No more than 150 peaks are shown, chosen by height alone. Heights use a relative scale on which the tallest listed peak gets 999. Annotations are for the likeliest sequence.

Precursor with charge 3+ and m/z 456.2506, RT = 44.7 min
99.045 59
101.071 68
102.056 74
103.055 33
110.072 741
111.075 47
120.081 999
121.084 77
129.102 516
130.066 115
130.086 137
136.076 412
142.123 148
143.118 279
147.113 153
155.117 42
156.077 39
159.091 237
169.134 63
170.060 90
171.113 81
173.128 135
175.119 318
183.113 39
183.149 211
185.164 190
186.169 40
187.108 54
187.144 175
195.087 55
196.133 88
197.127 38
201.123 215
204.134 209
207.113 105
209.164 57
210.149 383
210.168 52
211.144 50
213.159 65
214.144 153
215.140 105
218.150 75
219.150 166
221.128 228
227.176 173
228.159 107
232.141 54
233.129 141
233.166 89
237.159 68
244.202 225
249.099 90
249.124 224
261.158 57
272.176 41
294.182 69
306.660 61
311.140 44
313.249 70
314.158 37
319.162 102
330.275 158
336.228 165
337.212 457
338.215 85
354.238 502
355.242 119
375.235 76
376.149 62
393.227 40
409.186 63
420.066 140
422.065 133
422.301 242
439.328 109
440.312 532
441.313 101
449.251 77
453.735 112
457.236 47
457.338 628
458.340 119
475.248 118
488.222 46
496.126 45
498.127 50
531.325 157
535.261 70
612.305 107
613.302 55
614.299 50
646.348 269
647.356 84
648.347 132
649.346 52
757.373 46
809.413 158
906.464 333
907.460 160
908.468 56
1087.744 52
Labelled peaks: y1 +R (175.119); y4 +IKD (531.325); y5 +D (646.348); y6 +Y (809.413); y7 +P (906.464); y7++ (453.735); b2 +IT (215.140); b2-H2O (197.127); a2 (187.144); PYD internal (376.149); immonium F (120.081); immonium Y (136.076); immonium F M+1 (121.084); y5 M+1 (647.356); y7 M+1 (907.460); y7 M+2 (908.468)
What it could be: {"ITFVPYDIKDR": 0.99}
Calculated mass: 1365.7293 Da; Error: +0.5 ppm; Bond coverage: 6 of 10; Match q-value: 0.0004; Protein match: TNFR-Cys domain-containing protein (RRG08_028150, A0AAE0YQM0); Organism: Elysia crispata; Order not fixed by the main ion series: I1-T2, F3-V4, I8-D10

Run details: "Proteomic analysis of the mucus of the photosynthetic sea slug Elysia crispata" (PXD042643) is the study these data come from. This one is from Elysia crispata. The sample: material: mucus; time: adult. The protease used was trypsin. Which instrument and fragmentation? Q Exactive and HCD.